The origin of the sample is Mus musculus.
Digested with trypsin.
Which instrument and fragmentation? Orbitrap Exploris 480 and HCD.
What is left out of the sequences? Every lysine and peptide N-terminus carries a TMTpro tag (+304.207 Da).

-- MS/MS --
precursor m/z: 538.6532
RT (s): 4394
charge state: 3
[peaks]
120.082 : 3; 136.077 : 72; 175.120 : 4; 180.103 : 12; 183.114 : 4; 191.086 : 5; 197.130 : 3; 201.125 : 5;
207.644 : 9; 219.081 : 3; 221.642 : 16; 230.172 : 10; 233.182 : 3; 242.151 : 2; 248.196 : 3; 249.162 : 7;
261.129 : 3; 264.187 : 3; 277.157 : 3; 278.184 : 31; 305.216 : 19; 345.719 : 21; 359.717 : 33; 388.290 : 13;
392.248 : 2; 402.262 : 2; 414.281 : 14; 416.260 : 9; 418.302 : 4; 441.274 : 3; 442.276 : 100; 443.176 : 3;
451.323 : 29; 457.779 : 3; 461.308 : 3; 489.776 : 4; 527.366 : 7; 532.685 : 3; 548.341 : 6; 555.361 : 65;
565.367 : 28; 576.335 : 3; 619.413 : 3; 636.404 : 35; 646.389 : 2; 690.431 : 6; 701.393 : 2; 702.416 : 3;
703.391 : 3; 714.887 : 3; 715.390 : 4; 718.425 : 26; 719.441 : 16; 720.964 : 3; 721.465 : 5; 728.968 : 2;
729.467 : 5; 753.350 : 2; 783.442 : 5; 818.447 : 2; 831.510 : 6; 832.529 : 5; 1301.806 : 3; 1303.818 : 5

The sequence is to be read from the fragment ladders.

The precursor ion at m/z 538.6532 carries charge 3+, so its neutral mass is 1612.938 Da.

From the C-terminus, the y series, with water plus one proton (19.018) as its origin:
y1 451.323: +432.305 = K(+304.21)
y2 565.367: +114.044 = N
y3 636.404: +71.037 = A
y4 783.442: +147.038 = M(+15.99)
Remainder from the last y ion to MH+: 830.50 = a gap of unknown composition

From a start of one proton (1.007), the b ions read from the N-terminal end:
b1 442.276: +441.269 = H with the terminal +304.21
b2 555.361: +113.085 = L/I
b3 718.425: +163.064 = Y
b4 831.510: +113.085 = L/I

HLYLM[Oxidation]ANK is the matched peptide, and its calculated mass is 1612.926 Da. The ladders do not distinguish L from I.

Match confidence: 99%
Marked peaks: 451.323 [y1 +K], 565.367 [y2 +N], 636.404 [y3 +A], 783.442 [y4 +M[Oxidation]], 442.276 [b1 +H], 221.642 [b1++], 555.361 [b2 +L], 278.184 [b2++], 718.425 [b3 +Y], 359.717 [b3++], 831.510 [b4 +L], 416.260 [b4++], 489.776 [b5++ +M[Oxidation]], 548.341 [y2-NH3], 719.441 [y4-CH4SO], 832.529 [y5-CH4SO], 414.281 [a1], 527.366 [a2], 690.431 [a3], 191.086 [int. M[Oxidation]A-CO], 219.081 [int. M[Oxidation]A], 249.162 [int. LY-CO], 261.129 [int. LM[Oxidation]], 277.157 [int. LY], 136.077 [immonium Y], 305.216 [intact tag]